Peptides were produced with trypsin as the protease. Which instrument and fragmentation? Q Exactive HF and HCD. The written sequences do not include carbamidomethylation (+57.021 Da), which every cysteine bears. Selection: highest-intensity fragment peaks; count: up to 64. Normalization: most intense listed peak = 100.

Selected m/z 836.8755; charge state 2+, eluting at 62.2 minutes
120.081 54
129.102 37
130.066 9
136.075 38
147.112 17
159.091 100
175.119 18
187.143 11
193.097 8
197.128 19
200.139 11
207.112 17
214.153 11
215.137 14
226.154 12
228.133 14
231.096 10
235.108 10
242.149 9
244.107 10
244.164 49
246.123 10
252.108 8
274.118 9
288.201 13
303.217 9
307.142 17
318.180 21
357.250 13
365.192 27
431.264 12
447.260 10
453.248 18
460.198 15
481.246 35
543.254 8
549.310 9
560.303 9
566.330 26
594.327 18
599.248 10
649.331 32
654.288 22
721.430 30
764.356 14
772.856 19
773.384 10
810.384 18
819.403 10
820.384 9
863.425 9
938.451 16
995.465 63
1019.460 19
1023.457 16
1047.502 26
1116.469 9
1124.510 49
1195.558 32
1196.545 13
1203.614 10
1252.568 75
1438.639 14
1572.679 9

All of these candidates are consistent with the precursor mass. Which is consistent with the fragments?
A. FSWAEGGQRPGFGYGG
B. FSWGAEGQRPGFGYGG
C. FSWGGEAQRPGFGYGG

Answer: B
Matched b and y fragment ions: 8 for A, 10 for B and 8 for C.

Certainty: 0.99
Annotation: 120.081 -> imm(F) | 136.075 -> imm(Y) | 159.091 -> imm(W) | 207.112 -> a2 | 235.108 -> b2 | 244.107 -> WG internal | 246.123 -> SW-CO internal | 274.118 -> SW internal | 460.198 -> b4-H2O | 654.288 -> y7 | 810.384 -> y8 | 938.451 -> y9 | 995.465 -> y10 | 1019.460 -> b9 | 1124.510 -> y11 | 1195.558 -> y12 | 1252.568 -> y13 | 1438.639 -> y14